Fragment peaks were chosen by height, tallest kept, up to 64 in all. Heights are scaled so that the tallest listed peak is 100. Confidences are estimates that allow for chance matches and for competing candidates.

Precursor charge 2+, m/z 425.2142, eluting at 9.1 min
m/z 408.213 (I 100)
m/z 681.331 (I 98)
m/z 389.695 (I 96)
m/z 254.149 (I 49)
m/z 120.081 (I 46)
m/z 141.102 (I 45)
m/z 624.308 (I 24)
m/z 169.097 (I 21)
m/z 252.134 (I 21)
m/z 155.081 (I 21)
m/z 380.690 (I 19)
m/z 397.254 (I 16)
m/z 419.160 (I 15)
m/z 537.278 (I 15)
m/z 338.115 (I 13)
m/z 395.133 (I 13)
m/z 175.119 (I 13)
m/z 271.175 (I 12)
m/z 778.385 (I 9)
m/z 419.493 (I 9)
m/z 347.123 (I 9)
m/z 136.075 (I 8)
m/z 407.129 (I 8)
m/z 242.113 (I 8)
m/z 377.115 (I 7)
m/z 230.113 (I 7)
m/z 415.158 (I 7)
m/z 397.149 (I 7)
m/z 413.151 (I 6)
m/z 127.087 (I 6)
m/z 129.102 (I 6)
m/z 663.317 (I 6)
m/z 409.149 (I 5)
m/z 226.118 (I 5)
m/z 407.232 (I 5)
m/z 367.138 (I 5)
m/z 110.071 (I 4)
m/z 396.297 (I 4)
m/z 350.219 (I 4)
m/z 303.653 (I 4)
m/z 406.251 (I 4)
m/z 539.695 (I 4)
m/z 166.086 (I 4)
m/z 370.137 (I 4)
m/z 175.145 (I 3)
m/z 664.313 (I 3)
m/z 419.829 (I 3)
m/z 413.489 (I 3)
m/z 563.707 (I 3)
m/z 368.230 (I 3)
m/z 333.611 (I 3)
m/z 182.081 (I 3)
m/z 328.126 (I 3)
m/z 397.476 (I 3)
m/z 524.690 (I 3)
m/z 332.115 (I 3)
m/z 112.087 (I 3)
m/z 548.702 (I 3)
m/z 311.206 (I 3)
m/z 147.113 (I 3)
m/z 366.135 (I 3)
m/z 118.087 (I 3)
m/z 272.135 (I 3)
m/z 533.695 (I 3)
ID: APGSFTNR
ID confidence: confident
PTMs: none; Formula: C36H56N12O12; Precursor mass error: -0.3 ppm; Matched intensity: 51%; Bonds covered: 5 of 7; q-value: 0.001; Protein match: Small ribosomal subunit protein eS1y (RPS3AB, Q42262); Taxon: Arabidopsis thaliana; Neutral mass: 848.414 Da
Assigned peaks: imm(R-NH3) 112.087; imm(F) 120.081; int PG-CO 127.087; a2 141.102; int PG 155.081; b2 169.097; y1 175.119; b3 226.118; int PGS 242.113; y2-NH3 272.135; y5-H2O++ 303.653; y7-H2O++ 380.690; y7++ 389.695; y4 537.278; y5 624.308; y6-H2O 663.317; y6 681.331; y7 778.385

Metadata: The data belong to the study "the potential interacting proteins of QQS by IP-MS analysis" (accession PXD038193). Biological source: Arabidopsis thaliana. Experimental condition: material: anthers; time: flower stage 12-15; genotype: wild type; extract: anti-GFP immunoprecipitation. Protease used: trypsin. The mass spectrometer used was LTQ, with HCD as the fragmentation method.